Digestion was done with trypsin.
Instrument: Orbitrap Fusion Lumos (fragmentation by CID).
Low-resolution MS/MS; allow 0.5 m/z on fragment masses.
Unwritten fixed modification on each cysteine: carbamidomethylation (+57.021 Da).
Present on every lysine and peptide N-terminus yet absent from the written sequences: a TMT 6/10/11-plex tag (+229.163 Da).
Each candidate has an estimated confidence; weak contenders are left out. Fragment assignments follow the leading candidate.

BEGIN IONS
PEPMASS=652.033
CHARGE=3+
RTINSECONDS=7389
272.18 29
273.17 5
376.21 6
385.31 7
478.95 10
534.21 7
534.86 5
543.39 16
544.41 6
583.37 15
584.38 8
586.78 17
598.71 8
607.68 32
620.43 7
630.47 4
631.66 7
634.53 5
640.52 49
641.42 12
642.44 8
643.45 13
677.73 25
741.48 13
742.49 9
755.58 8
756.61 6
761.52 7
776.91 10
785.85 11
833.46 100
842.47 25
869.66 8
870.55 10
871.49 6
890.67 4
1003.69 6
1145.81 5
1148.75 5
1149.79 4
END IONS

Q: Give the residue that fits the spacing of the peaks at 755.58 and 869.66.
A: The gap comes to 114.08. The residue that fits is asparagine (N), residue mass 114.04.

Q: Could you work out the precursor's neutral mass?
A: Neutral mass: 1953.077 Da; formula: (m/z − 1.00728) × 3.

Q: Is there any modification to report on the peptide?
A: Nope.

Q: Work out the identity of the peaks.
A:
272.18 y2
385.31 y3
478.95 b7²⁺
543.39 b3 or y10²⁺
583.37 y5
607.68 b9²⁺
640.52 y6
641.42 y6 iso1
741.48 y7
755.58 b5
776.91 b13-H2O²⁺ or b13-NH3²⁺
785.85 b13²⁺
869.66 b6
870.55 y8
871.49 y8 iso1
890.67 b15²⁺

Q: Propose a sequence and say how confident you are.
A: ALEVLNSQETGPTLPR
Assignment confidence: 0.99

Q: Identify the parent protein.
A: Protein enabled homolog (ENAH, Q8N8S7), residues 107 to 122.

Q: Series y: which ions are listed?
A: y2, y3, y5, y6, y7 and y8.